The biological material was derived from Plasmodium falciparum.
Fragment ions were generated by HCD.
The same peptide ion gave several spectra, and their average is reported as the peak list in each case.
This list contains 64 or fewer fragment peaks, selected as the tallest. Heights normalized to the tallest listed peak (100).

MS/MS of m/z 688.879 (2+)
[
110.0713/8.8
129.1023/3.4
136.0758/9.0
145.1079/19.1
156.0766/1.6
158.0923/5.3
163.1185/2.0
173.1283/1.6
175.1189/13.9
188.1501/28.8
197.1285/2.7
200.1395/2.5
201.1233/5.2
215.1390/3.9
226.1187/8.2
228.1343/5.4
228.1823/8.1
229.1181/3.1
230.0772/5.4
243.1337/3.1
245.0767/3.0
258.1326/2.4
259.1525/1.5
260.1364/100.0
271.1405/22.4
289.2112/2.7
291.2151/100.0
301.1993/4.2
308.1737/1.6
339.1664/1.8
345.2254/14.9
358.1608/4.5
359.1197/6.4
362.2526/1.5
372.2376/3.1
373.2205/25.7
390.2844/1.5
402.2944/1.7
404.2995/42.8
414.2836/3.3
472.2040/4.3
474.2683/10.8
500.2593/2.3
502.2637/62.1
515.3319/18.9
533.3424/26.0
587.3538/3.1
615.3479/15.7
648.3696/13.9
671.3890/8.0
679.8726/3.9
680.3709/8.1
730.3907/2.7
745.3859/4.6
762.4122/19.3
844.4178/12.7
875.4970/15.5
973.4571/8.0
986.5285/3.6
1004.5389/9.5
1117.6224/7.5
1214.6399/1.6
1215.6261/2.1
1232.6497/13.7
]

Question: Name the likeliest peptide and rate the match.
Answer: (+144.10)-DIELNDEIK(+144.10)
Posterior probability: 99%

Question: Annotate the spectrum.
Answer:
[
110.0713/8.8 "?"
129.1023/3.4 "?"
136.0758/9.0 "?"
145.1079/19.1 "whole tag"
156.0766/1.6 "?"
158.0923/5.3 "?"
163.1185/2.0 "?"
173.1283/1.6 "?"
175.1189/13.9 "?"
188.1501/28.8 "?"
197.1285/2.7 "?"
200.1395/2.5 "internal-LN-CO"
201.1233/5.2 "?"
215.1390/3.9 "internal-IE-CO"
226.1187/8.2 "?"
228.1343/5.4 "internal-LN"
228.1823/8.1 "?"
229.1181/3.1 "?"
230.0772/5.4 "internal-ND"
243.1337/3.1 "internal-IE"
245.0767/3.0 "internal-DE"
258.1326/2.4 "?"
259.1525/1.5 "?"
260.1364/100.0 "b1+"
271.1405/22.4 "?"
289.2112/2.7 "?"
291.2151/100.0 "y1+"
301.1993/4.2 "?"
308.1737/1.6 "?"
339.1664/1.8 "?"
345.2254/14.9 "a2+"
358.1608/4.5 "internal-DEI"
359.1197/6.4 "internal-NDE"
362.2526/1.5 "?"
372.2376/3.1 "?"
373.2205/25.7 "b2+"
390.2844/1.5 "?"
402.2944/1.7 "?"
404.2995/42.8 "y2+"
414.2836/3.3 "?"
472.2040/4.3 "internal-ELND"
474.2683/10.8 "a3+"
500.2593/2.3 "?"
502.2637/62.1 "b3+"
515.3319/18.9 "y3-H2O+"
533.3424/26.0 "y3+"
587.3538/3.1 "a4+"
615.3479/15.7 "b4+"
648.3696/13.9 "y4+"
671.3890/8.0 "?"
679.8726/3.9 "precursor-H2O++"
680.3709/8.1 "precursor-NH3++"
730.3907/2.7 "?"
745.3859/4.6 "y5-NH3+"
762.4122/19.3 "y5+"
844.4178/12.7 "b6+"
875.4970/15.5 "y6+"
973.4571/8.0 "b7+"
986.5285/3.6 "y7-H2O+"
1004.5389/9.5 "y7+"
1117.6224/7.5 "y8+"
1214.6399/1.6 "?"
1215.6261/2.1 "?"
1232.6497/13.7 "?"
]

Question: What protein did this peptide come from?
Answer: Ubiquitin carboxyl-terminal hydrolase UCH54 (UCH54, Q8IIJ6), residues 158 to 166.

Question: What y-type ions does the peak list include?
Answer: y1, y2, y3, y4, y5, y6, y7 and y8.